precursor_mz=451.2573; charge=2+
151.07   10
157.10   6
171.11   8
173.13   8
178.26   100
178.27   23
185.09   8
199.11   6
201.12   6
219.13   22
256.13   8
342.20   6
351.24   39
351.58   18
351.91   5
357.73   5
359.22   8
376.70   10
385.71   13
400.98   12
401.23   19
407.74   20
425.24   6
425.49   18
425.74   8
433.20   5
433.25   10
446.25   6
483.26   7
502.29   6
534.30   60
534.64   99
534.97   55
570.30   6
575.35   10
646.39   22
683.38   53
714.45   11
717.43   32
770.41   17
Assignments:
219.13: y2 +SL
575.35: y5 +RSL
646.39: y6 +A
717.43: y7 +A
359.22: y7^2
407.74: y8^2 +P
185.09: b2 +SP
256.13: b3 +A
483.26: b5 +AR
570.30: b6 +S
683.38: b7 +L
342.20: b7^2
770.41: b8 +S
385.71: b8^2
201.12: y2-H2O
376.70: b8-H2O^2
157.10: a2
Peptide: SPAARSLSL, very strong, 99%
PTMs: none
Molecular formula: C38H68N12O13
Error: -3.1 ppm
Share of listed intensity explained: 32%
Backbone bonds with an ion: 8 of 8
Protein: Periaxin (PRX, Q9BXM0)
Organism: Homo sapiens
Measured neutral mass: 900.500 Da

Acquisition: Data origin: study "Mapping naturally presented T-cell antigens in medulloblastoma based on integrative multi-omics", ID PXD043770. The biological material was derived from Homo sapiens. Experimental condition: material: brain tumor tissue; clinical group: medulloblastoma; extract: HLA class I immunoprecipitation (W6/32). Note that the peptides were measured with no protease digestion. Spectra from Orbitrap Fusion Lumos, fragmentation method CID.